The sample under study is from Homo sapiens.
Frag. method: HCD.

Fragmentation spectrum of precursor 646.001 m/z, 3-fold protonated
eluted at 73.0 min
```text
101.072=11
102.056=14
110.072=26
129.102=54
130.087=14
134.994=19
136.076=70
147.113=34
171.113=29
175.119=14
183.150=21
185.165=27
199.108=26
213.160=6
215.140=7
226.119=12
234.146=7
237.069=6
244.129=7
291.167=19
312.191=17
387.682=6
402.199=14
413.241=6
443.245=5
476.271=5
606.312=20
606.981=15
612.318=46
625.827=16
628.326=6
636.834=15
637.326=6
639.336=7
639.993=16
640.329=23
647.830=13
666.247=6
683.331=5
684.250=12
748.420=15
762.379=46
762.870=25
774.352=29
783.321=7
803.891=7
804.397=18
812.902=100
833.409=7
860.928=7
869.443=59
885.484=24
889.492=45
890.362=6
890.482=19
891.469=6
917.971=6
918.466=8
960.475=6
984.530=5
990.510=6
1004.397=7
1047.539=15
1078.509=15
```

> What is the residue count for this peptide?
Peptide length = 18 residues.

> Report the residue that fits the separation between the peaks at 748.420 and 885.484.
The gap equals 137.064 and corresponds to histidine (H), which has a residue mass of 137.059.

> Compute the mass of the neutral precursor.
Evaluating 3 × (m/z − 1.00728) gives 1934.981 Da.

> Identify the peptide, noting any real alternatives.
TPLTSADEHVHSKLEGSK
Confidence: 99%

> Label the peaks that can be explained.
| m/z | ion |
|---|---|
| 102.056 | Imm-E |
| 110.072 | Imm-H |
| 129.102 | y1-18 |
| 130.087 | y1-17 |
| 147.113 | y1 |
| 171.113 | a2 |
| 199.108 | b2 |
| 215.140 | internal-LT |
| 234.146 | y2 |
| 291.167 | y3 |
| 312.191 | b3 |
| 402.199 | y4-18 |
| 413.241 | b4 |
| 443.245 | y8^2+ |
| 612.318 | y17^3+ |
| 625.827 | y11^2+ |
| 639.993 | precursor-18^3+ |
| 640.329 | precursor-17^3+ |
| 683.331 | y12^2+ |
| 748.420 | y7 |
| 762.379 | y14^2+ |
| 803.891 | y15-18^2+ |
| 804.397 | y15-17^2+ |
| 812.902 | y15^2+ |
| 860.928 | y16-17^2+ |
| 869.443 | y16^2+ |
| 885.484 | y8 |
| 917.971 | y17^2+ |
| 918.466 | y17^2+ M+1 |